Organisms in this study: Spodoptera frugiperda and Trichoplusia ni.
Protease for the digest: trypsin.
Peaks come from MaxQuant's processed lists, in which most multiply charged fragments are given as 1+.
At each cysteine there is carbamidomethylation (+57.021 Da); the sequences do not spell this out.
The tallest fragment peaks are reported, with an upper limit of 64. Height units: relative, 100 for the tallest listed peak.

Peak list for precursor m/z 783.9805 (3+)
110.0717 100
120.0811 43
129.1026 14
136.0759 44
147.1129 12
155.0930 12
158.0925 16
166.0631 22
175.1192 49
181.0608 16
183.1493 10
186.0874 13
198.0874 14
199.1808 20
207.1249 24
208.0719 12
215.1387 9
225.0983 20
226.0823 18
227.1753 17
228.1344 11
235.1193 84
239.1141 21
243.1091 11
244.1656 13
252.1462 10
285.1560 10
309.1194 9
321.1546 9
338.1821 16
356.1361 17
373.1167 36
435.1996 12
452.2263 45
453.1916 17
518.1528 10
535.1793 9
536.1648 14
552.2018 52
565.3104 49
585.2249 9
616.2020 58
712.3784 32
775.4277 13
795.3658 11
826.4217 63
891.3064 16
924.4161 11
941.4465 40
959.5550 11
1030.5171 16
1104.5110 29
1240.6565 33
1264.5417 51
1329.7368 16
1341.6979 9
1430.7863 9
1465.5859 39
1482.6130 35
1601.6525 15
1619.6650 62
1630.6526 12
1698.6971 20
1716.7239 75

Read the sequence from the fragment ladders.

With a charge of 3+, the precursor at m/z 783.9805 amounts to 2348.920 Da as a neutral molecule.

y series, C-terminal end first, starting from the mass of water plus a proton (19.018):
y1 175.1192: +156.1014 = R
y2 338.1821: +163.0629 = Y
y3 452.2263: +114.0442 = N
y4 565.3104: +113.0841 = L/I
y5 712.3784: +147.0680 = F
y6 826.4217: +114.0433 = N
y7 941.4465: +115.0248 = D
y8 1104.5110: +163.0645 = Y
y9 1264.5417: +160.0307 = C(+57.02)
y? 1482.6130: +218.0713 = a mass that would fit A + M(+15.99), or M + S
y? 1619.6650: +137.0520 = H
y? 1716.7239: +97.0589 = P
Intact peptide (MH+) less the final y ion: 633.20 = a gap, left open

Sequence with mass gaps: {633.20}PH{218.0713}CYDNFLNYR. Leu and Ile weigh the same, so both are written L.

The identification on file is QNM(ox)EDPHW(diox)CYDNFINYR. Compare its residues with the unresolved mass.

633.20 Da is QNM(ox)ED, whose residues add up to 633.206.
218.0713 Da is W(diox), whose residues add up to 218.069.
Total: 2348.922 Da calculated, 2348.920 Da from the precursor.

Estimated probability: 90%
Annotated peaks:
ion	m/z
Imm-H	110.0717
Imm-F	120.0811
Imm-Y	136.0759
y1-NH3	158.0925
y1	175.1192
int. PH-CO	207.1249
b2-H2O	225.0983
b2-NH3	226.0823
int. IN	228.1344
int. PH	235.1193
b2	243.1091
y2-NH3	321.1546
y2	338.1821
int. HW(diox)	356.1361
b3-NH3	373.1167
y3-NH3	435.1996
y3	452.2263
int. PHW(diox)	453.1916
y4	565.3104
b5-H2O	616.2020
y5	712.3784
y6	826.4217
int. PHW(diox)CYD	891.3064
y7-NH3	924.4161
y7	941.4465
y8	1104.5110
y9	1264.5417
y10-NH3	1465.5859
y10	1482.6130
y11-H2O	1601.6525
y11	1619.6650
y12	1716.7239